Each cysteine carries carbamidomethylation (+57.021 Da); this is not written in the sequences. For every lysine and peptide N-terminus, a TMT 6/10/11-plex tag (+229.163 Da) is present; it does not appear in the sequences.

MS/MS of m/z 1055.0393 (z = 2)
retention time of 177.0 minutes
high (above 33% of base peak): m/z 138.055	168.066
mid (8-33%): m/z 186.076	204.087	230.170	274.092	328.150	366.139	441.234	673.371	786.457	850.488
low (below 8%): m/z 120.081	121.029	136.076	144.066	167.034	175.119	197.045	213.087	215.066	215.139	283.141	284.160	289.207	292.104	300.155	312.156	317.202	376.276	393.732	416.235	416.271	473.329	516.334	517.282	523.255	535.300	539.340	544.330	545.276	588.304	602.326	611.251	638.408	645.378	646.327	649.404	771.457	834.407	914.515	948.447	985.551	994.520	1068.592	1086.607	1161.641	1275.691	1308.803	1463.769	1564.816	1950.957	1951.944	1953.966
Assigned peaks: 175.119 (y1 +R), 1161.641 (y10), 1275.691 (y11 +N), 1463.769 (y13 +ST), 1564.816 (y14 +T), 416.235 (b2 +GQ[Deamidated]), 545.276 (b3 +E), 646.327 (b4 +T), 834.407 (b6 +ST), 948.447 (b7 +N), 517.282 (a3), 120.081 (imm. F), 230.170 (cleaved tag)
First choice: GQ[Deamidated]ETSTNPIASIFAWTR
Assignment confidence: 70%
Precursor neutral mass: 2108.064 Da

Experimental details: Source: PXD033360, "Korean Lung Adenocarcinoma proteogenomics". Sample from Homo sapiens. Proteins were proteolysed with trypsin. The peptide ions were fragmented by HCD; the mass spectrometer was Q Exactive.